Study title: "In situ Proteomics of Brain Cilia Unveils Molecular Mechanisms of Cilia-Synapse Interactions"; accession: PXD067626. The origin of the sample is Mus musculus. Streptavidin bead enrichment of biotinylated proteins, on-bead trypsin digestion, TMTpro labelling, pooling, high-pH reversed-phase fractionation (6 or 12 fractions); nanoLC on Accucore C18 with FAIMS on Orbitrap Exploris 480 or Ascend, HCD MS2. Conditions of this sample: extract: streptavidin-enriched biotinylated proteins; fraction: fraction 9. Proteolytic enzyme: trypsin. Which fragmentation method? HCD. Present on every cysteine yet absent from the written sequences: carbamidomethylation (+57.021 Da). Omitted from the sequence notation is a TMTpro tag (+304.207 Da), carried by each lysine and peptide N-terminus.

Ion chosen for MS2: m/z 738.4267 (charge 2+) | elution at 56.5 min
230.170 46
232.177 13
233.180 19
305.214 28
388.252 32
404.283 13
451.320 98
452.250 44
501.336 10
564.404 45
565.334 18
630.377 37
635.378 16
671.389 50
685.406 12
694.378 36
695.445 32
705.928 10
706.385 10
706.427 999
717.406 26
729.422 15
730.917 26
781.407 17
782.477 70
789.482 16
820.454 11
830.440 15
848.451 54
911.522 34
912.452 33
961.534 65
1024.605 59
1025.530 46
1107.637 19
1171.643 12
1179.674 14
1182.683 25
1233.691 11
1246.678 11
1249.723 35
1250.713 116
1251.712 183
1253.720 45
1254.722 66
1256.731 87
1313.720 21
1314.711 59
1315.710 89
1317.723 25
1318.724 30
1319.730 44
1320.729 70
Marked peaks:
y1 +K: 451.320
y2 +I: 564.404
y3 +M: 695.445
y4 +S: 782.477
y5 +E: 911.522
y6 +L: 1024.605
b1 +M[Oxidation]: 452.250
b2 +L: 565.334
b3 +E: 694.378
b4 +S: 781.407
b5 +M: 912.452
b6 +I: 1025.530
b2-CH4SO: 501.336
b3-CH4SO: 630.377
b4-CH4SO: 717.406
b5-CH4SO: 848.451
b6-CH4SO: 961.534
precursor-CH4SO²⁺: 706.427
precursor-H2O²⁺: 729.422
intact tag: 305.214
Match: M[Oxidation]LESMIK (prob. 99%)
Precursor mass error: +0.3 ppm
Backbone bonds with an ion: 6 of 6
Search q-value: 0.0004
Species: Mus musculus
Precursor neutral mass: 1474.839 Da
Specificity: one end was not made by the enzyme
Order taken from the database: none